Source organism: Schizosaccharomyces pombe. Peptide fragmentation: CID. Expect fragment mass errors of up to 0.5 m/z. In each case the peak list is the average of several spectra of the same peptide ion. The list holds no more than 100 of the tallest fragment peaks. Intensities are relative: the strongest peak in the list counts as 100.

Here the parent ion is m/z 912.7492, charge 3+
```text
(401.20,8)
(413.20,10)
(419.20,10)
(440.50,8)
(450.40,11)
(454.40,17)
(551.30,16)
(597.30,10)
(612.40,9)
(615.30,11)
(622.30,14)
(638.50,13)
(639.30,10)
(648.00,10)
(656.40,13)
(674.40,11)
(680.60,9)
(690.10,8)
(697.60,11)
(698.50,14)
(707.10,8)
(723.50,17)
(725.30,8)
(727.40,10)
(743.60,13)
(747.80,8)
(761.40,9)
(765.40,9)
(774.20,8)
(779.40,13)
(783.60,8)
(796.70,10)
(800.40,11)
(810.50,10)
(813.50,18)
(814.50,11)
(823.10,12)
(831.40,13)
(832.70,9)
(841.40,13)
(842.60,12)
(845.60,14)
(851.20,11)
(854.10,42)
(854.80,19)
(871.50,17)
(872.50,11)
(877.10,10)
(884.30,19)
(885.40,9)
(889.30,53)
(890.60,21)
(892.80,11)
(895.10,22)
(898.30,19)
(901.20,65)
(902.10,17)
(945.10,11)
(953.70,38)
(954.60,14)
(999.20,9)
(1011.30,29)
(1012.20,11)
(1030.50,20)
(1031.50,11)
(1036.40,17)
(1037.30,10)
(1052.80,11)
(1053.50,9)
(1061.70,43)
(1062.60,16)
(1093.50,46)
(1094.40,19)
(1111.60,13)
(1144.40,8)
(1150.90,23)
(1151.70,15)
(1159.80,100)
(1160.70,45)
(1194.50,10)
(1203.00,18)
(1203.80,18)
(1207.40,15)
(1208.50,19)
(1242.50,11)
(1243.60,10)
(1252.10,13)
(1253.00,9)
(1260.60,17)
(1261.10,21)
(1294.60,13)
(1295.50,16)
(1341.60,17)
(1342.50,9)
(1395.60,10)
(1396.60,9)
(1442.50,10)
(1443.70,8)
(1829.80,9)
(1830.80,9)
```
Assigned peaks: 450.40 -> y_4, 551.30 -> y_5, 622.30 -> y_6, 723.50 -> y_7, 810.50 -> y_8, 454.40 -> y_9²⁺, 1036.40 -> y_10, 1093.50 -> y_11, 1207.40 -> y_12, 1294.60 -> y_13, 648.00 -> y_13²⁺, 1395.60 -> y_14, 698.50 -> y_14²⁺, 747.80 -> y_15²⁺, 854.10 -> y_17²⁺, 953.70 -> y_19²⁺, 1011.30 -> y_20²⁺, 1061.70 -> y_21²⁺, 1159.80 -> y_23²⁺, 1203.00 -> y_24²⁺, 1260.60 -> y_25²⁺, 419.20 -> b_4, 615.30 -> b_6, 831.40 -> b_8, 1030.50 -> b_10, 1242.50 -> b_12, 1341.60 -> b_13, 1442.50 -> b_14, 765.40 -> b_15²⁺, 851.20 -> b_17²⁺, 1829.80 -> b_18, 1144.40 -> b_23²⁺, 1295.50 -> b_26²⁺, 401.20 -> b_4-H2O, 597.30 -> b_6-H2O, 884.30 -> b_9-H2O, 885.40 -> b_9-H2O+i, 1031.50 -> b_10+i, 1037.30 -> y_10+i, 1094.40 -> y_11+i, 1243.60 -> b_12+i, 1342.50 -> b_13+i, 1396.60 -> y_14+i, 1443.70 -> b_14+i, 1830.80 -> b_18+i
Hits:
  TDDSPVTDAKPDVTSNGEPSTATSESK (confident, 99%)
PTMs: none
Formula: C110H178N30O51
Calculated monoisotopic mass: 2735.2257 Da
Residues whose order the peaks leave open: T1-D2, P5-V6, A9-K10, P11-D12, S24-S26